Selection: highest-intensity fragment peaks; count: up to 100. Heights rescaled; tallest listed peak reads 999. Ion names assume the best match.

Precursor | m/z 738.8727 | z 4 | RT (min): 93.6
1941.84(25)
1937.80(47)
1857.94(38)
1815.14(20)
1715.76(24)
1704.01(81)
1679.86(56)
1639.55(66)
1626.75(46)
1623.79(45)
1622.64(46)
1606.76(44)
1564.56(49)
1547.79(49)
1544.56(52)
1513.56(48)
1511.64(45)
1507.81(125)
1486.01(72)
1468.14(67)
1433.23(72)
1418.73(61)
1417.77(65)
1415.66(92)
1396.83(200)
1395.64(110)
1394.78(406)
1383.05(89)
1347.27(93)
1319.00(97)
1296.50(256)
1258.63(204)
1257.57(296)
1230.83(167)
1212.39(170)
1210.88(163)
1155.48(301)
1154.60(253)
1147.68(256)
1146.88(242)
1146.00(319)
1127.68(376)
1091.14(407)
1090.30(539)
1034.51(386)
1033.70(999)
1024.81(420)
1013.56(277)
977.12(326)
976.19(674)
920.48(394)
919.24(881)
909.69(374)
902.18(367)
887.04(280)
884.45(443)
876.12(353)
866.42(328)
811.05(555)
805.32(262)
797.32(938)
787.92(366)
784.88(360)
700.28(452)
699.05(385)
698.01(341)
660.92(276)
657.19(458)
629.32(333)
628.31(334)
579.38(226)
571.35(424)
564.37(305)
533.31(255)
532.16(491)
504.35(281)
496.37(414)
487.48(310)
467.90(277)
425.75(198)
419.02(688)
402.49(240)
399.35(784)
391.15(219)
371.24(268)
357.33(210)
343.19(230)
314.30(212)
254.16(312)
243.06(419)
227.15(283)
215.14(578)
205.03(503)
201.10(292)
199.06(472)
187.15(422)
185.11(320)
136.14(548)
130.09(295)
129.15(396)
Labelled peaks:
371.24	y(3) +HSK
571.35	y(5) +SL
700.28	y(6) +E
797.32	y(7) +P
399.35	y(7)^2
884.45	y(8) +S
1013.56	y(9) +E
1257.57	y(11) +ML
1394.78	y(12) +H
698.01	y(12)^2
1507.81	y(13) +L
811.05	y(14)^2 +L
919.24	y(16)^2 +SE
976.19	y(17)^2 +N
1033.70	y(18)^2 +D
1090.30	y(19)^2 +I
1154.60	y(20)^2 +E
1210.88	y(21)^2 +L
215.14	b(2) +IT
419.02	b(4) +GM[Oxidation]
532.16	b(5) +L
129.15	y(1)-18
254.16	b(3)-18
187.15	a(2)
391.15	a(4)
504.35	a(5)
1258.63	y(11) 13C
1395.64	y(12) 13C
Sequence: ITGM[Oxidation]LLEIDNSELLHMLESPESLHSK
Match probability: 99%
Modified residues: oxidation on M4
Precursor mass error: -0.1 ppm
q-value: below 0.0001
Neutral mass: 2951.462 Da
Order not fixed by the main ion series: I1-T2, G3-M4, S11-E12, M16-L17, S22-L23, H24-K26

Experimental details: The sample under study is from Xenopus laevis. Sample details: material: egg extract; extract: biotinylated H3.3 N-terminal tail peptide pull-down, streptavidin beads. The digestion used trypsin. Acquisition details: instrument Orbitrap Fusion, fragmentation HCD. MS2 resolution: low (0.5 m/z tolerance).